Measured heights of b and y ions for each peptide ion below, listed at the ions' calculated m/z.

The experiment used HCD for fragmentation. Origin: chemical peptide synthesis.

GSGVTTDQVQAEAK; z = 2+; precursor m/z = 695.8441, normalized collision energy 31
[145.061, 4] "b2" / [147.113, 6] "y1" / [202.082, 9] "b3"
[218.150, 17] "y2" / [301.151, 21] "b4" / [347.193, 6] "y3"
[402.198, 13] "b5" / [418.230, 19] "y4" / [444.725, 2] "y8^2+"
[503.246, 4] "b6" / [545.772, 7] "y10^2+" / [546.288, 25] "y5"
[618.273, 2] "b7" / [645.357, 17] "y6" / [667.333, 2] "y13^2+"
[746.332, 2] "b8" / [773.415, 17] "y7" / [888.442, 38] "y8"
[973.458, 2] "b10" / [989.490, 51] "y9" / [1090.537, 100] "y10"
[1246.627, 3] "y12"

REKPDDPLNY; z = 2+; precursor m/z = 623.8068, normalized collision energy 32
[182.081, 14] "y1" / [286.151, 7] "b2" / [296.124, 27] "y2"
[313.666, 4] "b5^2+" / [371.180, 21] "b6^2+" / [409.208, 2] "y3"
[414.246, 16] "b3" / [419.706, 20] "b7^2+" / [476.248, 54] "b8^2+"
[506.261, 16] "y4" / [533.270, 34] "b9^2+" / [626.326, 25] "b5"
[741.353, 100] "b6" / [833.368, 3] "y7" / [838.405, 9] "b7"
[951.489, 37] "b8" / [1065.532, 5] "b9"

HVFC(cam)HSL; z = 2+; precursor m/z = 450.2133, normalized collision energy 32
[110.071, 100] "imm H" / [132.102, 4] "y1" / [219.134, 13] "y2"
[237.135, 34] "b2" / [341.150, 24] "b5^2+" / [356.193, 18] "y3"
[384.203, 4] "b3" / [384.666, 24] "b6^2+" / [544.234, 16] "b4"
[663.292, 12] "y5" / [681.293, 4] "b5" / [762.360, 10] "y6"

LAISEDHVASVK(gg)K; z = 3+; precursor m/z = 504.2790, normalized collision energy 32
[147.113, 21] "y1" / [185.128, 45] "b2" / [298.213, 3] "b3"
[389.251, 23] "y2" / [441.761, 14] "y7^2+" / [488.319, 5] "y3"
[499.275, 9] "y8^2+" / [563.796, 13] "y9^2+" / [575.351, 14] "y4"
[607.312, 100] "y10^2+" / [646.388, 41] "y5" / [663.854, 62] "y11^2+"
[699.373, 40] "y12^2+" / [745.457, 21] "y6" / [882.516, 7] "y7"
[997.543, 4] "y8" / [1126.585, 3] "y9" / [1213.617, 4] "y10"

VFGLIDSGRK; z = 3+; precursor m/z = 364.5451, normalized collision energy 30
[147.113, 9] "y1" / [224.137, 7] "y4^2+" / [247.144, 5] "b2"
[281.651, 4] "y5^2+" / [304.166, 7] "b3" / [338.193, 22] "y6^2+"
[360.235, 8] "y3" / [394.735, 6] "y7^2+" / [423.246, 19] "y8^2+"
[447.267, 57] "y4" / [496.780, 7] "y9^2+" / [562.294, 100] "y5"
[675.378, 61] "y6" / [788.462, 7] "y7" / [845.484, 16] "y8"

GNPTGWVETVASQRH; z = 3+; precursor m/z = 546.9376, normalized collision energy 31
[156.077, 69] "y1" / [172.072, 42] "b2" / [264.138, 7] "y4^2+"
[269.124, 2] "b3" / [299.656, 19] "y5^2+" / [312.178, 7] "y2"
[349.191, 9] "y6^2+" / [370.172, 3] "b4" / [399.714, 12] "y7^2+"
[440.236, 11] "y3" / [464.236, 9] "y8^2+" / [513.770, 22] "y9^2+"
[527.268, 52] "y4" / [598.306, 100] "y5" / [606.810, 10] "y10^2+"
[635.320, 50] "y11^2+" / [685.844, 35] "y12^2+" / [697.374, 26] "y6"
[734.371, 68] "y13^2+" / [798.422, 31] "y7" / [927.464, 31] "y8"
[1026.533, 17] "y9" / [1212.612, 2] "y10" / [1269.633, 4] "y11"

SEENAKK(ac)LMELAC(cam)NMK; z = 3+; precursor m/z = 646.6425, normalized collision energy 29
[147.113, 20] "y1" / [217.082, 55] "b2" / [278.153, 6] "y2"
[312.136, 4] "y5^2+" / [346.124, 13] "b3" / [392.196, 12] "y3"
[415.206, 22] "b7^2+" / [471.748, 22] "b8^2+" / [531.205, 11] "b5"
[537.268, 5] "b9^2+" / [552.227, 42] "y4" / [601.790, 6] "b10^2+"
[623.264, 95] "y5" / [659.299, 9] "b6" / [704.361, 19] "y11^2+"
[736.348, 89] "y6" / [739.880, 21] "y12^2+" / [796.901, 29] "y13^2+"
[829.405, 48] "b7" / [861.423, 67] "y14^2+" / [865.391, 100] "y7"
[942.489, 46] "b8" / [996.431, 56] "y8" / [1073.530, 16] "b9"
[1109.515, 16] "y9" / [1202.572, 12] "b10" / [1279.621, 11] "y10"

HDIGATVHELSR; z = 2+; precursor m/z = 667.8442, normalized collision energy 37
[175.119, 13] "y1" / [253.093, 100] "b2" / [262.151, 8] "y2"
[366.177, 11] "b3" / [375.235, 11] "y3" / [416.209, 3] "b8^2+"
[423.199, 3] "b4" / [480.730, 4] "b9^2+" / [485.259, 5] "y9^2+"
[504.278, 9] "y4" / [595.283, 5] "b6" / [599.315, 4] "y11^2+"
[641.337, 17] "y5" / [694.352, 5] "b7" / [740.405, 10] "y6"
[841.453, 14] "y7" / [912.490, 11] "y8" / [969.511, 64] "y9"
[1082.595, 64] "y10" / [1197.622, 45] "y11"

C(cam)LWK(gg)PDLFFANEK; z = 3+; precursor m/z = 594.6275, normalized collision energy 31
[147.113, 7] "y1" / [274.122, 52] "b2" / [276.155, 4] "y2"
[304.656, 5] "y5^2+" / [351.673, 3] "b4^2+" / [378.190, 9] "y6^2+"
[390.198, 17] "y3" / [457.713, 3] "b6^2+" / [460.201, 25] "b3"
[461.235, 44] "y4" / [514.255, 7] "b7^2+" / [540.772, 22] "y9^2+"
[608.304, 100] "y5" / [661.841, 22] "y10^2+" / [702.339, 22] "b4"
[754.880, 20] "y11^2+" / [755.372, 91] "y6" / [811.422, 4] "y12^2+"
[868.456, 23] "y7" / [914.419, 4] "b6" / [983.483, 14] "y8"
[1027.503, 13] "b7" / [1080.536, 67] "y9"

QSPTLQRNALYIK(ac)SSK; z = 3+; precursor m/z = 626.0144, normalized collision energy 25
[147.113, 1] "y1" / [216.098, 12] "b2" / [321.177, 3] "y3"
[384.219, 5] "y6^2+" / [440.761, 3] "y7^2+" / [491.282, 6] "y4"
[498.765, 1] "b9^2+" / [555.307, 1] "b10^2+" / [604.366, 10] "y5"
[611.351, 6] "y10^2+" / [675.380, 22] "y11^2+" / [731.922, 10] "y12^2+"
[767.430, 31] "y6" / [782.446, 7] "y13^2+" / [830.973, 100] "y14^2+"
[874.489, 10] "y15^2+" / [880.514, 8] "y7"

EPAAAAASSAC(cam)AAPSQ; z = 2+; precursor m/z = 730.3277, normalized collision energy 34
[147.076, 43] "y1" / [227.103, 2] "b2" / [234.108, 44] "y2"
[298.140, 3] "b3" / [331.161, 100] "y3" / [369.177, 3] "b4"
[402.198, 8] "y4" / [440.214, 5] "b5" / [511.251, 7] "b6"
[582.288, 7] "b7" / [669.320, 3] "b8" / [756.352, 2] "b9"
[827.389, 2] "b10" / [987.420, 2] "b11" / [1058.457, 2] "b12"

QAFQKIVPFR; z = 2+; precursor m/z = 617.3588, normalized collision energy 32
[175.119, 27] "y1" / [200.103, 26] "b2" / [322.187, 4] "y2"
[347.171, 36] "b3" / [380.247, 7] "y6^2+" / [419.240, 97] "y3"
[444.277, 4] "y7^2+" / [475.230, 4] "b4" / [517.811, 23] "y8^2+"
[518.309, 91] "y4" / [553.329, 17] "y9^2+" / [603.325, 3] "b5"
[631.393, 100] "y5" / [716.409, 5] "b6" / [759.488, 73] "y6"
[815.477, 5] "b7" / [887.546, 40] "y7" / [1034.615, 40] "y8"
[1105.652, 4] "y9"

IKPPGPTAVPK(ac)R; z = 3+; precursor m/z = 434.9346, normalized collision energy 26
[175.119, 9] "y1" / [221.642, 17] "y3^2+" / [242.186, 8] "b2"
[271.176, 3] "y4^2+" / [295.687, 2] "b6^2+" / [345.224, 12] "y2"
[346.211, 3] "b7^2+" / [381.729, 6] "b8^2+" / [405.745, 4] "y7^2+"
[442.277, 100] "y3" / [482.782, 6] "y9^2+" / [493.313, 4] "b5"
[531.309, 64] "y10^2+" / [541.346, 14] "y4" / [595.356, 26] "y11^2+"
[612.383, 18] "y5" / [713.430, 10] "y6" / [762.451, 20] "b8"
[810.483, 1] "y7" / [861.519, 2] "b9" / [867.505, 3] "y8"
[964.557, 3] "y9"

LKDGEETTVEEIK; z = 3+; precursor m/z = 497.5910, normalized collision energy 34
[147.113, 47] "y1" / [242.186, 23] "b2" / [260.197, 69] "y2"
[309.179, 8] "y5^2+" / [336.664, 3] "b6^2+" / [357.213, 8] "b3"
[359.703, 3] "y6^2+" / [387.187, 3] "b7^2+" / [389.239, 20] "y3"
[414.235, 1] "b4" / [518.282, 100] "y4" / [543.277, 15] "b5"
[617.350, 93] "y5" / [672.320, 19] "b6" / [689.341, 5] "y12^2+"
[718.398, 67] "y6" / [773.368, 8] "b7" / [819.446, 19] "y7"
[874.415, 7] "b8" / [948.488, 3] "y8" / [1231.569, 2] "b11"